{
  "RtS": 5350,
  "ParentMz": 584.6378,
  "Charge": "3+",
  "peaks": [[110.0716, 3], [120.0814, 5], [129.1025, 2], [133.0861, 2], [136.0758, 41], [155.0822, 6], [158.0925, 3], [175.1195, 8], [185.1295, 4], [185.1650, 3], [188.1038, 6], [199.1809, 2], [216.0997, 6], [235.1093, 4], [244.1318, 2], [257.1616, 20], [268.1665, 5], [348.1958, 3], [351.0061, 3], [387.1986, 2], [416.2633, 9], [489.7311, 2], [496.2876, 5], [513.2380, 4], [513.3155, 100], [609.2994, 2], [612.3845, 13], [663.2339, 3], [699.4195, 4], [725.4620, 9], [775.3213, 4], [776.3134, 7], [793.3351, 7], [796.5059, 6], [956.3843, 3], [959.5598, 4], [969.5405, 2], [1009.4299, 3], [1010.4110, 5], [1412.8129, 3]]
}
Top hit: NTDGYEIYALVPGLAR
Confidence in the match: 99%
Other possibilities: none found
Modified residues: none
Molecular formula: C79H122N20O25
Intensity explained: 85%
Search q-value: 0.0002
Protein match: ARID domain-containing protein (AXG93_1962s1690, A0A176WG42)
Position in protein: 496-511
Taxon: Marchantia polymorpha
Precursor neutral mass: 1750.892 Da
Peak annotations: y1+ at 175.1195, y4+ at 416.2633, y5+ at 513.3155, y5++ at 257.1616, y6+ at 612.3845, y7+ at 725.4620, y8+ at 796.5059, y9+ at 959.5598, b2+ at 216.0997, b7+ at 793.3351, y1-NH3+ at 158.0925, y5-NH3+ at 496.2876, b6-NH3+ at 663.2339, b7-H2O+ at 775.3213, b7-NH3+ at 776.3134, b9-H2O+ at 1009.4299, b9-NH3+ at 1010.4110, a2+ at 188.1038, PG internal at 155.0822, AL internal at 185.1295, YA internal at 235.1093, PGL internal at 268.1665, imm Y at 136.0758

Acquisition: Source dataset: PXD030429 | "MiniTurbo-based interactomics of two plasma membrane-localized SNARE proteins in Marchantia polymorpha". Sample species: Marchantia polymorpha. Streptavidin or Myc-Trap pulldown, on-bead trypsin digestion, stage-tip desalting; nanoLC C18 (EASY-nLC) coupled to Q Exactive (Plus), DDA Top10/Top15 HCD. Digestion of the proteins employed trypsin. The measurements used Q Exactive as the mass spectrometer and HCD for fragmentation.